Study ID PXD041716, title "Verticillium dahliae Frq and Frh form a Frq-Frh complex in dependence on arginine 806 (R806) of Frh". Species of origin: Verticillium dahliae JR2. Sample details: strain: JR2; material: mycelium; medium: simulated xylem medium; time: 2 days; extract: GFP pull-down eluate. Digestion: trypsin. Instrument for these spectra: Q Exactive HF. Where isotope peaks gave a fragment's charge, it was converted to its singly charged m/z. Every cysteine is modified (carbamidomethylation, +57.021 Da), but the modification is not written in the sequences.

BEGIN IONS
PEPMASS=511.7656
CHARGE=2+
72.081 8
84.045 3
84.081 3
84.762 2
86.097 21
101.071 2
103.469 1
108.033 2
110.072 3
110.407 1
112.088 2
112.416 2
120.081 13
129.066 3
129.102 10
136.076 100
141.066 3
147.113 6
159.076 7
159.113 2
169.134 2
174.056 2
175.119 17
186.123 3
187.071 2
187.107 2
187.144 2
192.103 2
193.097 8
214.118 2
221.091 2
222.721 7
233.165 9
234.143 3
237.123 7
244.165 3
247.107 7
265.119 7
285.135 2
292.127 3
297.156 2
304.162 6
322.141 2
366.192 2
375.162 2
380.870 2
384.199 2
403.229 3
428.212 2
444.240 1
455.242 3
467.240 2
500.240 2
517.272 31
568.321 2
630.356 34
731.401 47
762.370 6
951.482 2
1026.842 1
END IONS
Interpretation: AGYTLNVER (almost certain)
Modifications: none
Theoretical neutral mass: 1021.5193 Da
Intensity explained: 74%
Bonds covered: 8 of 8
Precursor neutral mass: 1021.517 Da
Marked peaks: 136.076 [imm. Y] | 731.401 [y(6)] | 630.356 [y(5)] | 517.272 [y(4)] | 86.097 [imm. L/I] | 175.119 [y(1)] | 193.097 [internal-GY-CO] | 72.081 [imm. V] | 237.123 [internal-YT-CO] | 265.119 [internal-YT] | 247.107 [internal-YT-H2O] | 304.162 [y(2)] | 403.229 [y(3)] | 292.127 [b(3)] | 84.045 [imm. E-H2O] | 186.123 [internal-NV-CO] | 129.066 [b(2)] | 375.162 [b(4)-H2O] | 101.071 [a(2)] | 500.240 [y(4)-NH3] | 214.118 [internal-NV] | 951.482 [y(8)] | 221.091 [internal-GY] | 322.141 [internal-GYT] | 112.088 [imm. R-NH3] | 467.240 [y(8)-H2O^2+]